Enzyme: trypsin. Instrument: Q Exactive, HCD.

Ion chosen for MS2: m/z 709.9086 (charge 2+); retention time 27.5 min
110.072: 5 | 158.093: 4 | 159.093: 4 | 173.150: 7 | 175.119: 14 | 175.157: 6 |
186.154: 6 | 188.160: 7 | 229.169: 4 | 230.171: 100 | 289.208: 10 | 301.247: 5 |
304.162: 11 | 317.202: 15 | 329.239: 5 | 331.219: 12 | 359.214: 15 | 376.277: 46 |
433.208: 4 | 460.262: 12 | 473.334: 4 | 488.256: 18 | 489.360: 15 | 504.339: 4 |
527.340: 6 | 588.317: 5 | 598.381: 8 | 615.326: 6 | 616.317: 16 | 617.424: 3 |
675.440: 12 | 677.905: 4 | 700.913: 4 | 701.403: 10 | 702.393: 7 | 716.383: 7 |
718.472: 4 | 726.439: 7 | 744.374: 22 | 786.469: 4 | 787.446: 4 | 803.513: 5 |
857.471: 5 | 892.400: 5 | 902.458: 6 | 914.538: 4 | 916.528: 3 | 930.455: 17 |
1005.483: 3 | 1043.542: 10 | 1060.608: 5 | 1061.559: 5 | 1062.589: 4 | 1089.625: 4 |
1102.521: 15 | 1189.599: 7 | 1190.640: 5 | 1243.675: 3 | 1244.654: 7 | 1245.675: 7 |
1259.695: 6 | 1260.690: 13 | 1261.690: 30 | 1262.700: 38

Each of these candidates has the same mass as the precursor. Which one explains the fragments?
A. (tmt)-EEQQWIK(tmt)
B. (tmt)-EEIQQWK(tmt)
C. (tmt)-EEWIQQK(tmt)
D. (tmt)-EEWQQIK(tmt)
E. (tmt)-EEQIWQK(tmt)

Final answer: A, (tmt)-EEQQWIK(tmt).

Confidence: very high, 99%
Fragment ions: 159.093 is Imm-W, 230.171 is intact tag, 331.219 is a1, 359.214 is b1, 376.277 is y1, 460.262 is a2, 488.256 is b2, 489.360 is y2, 588.317 is a3, 616.317 is b3, 675.440 is y3, 701.403 is p-NH3++, 716.383 is a4, 744.374 is b4, 786.469 is y4-NH3, 902.458 is a5, 914.538 is y5-NH3, 930.455 is b5, 1043.542 is b6, 1060.608 is y6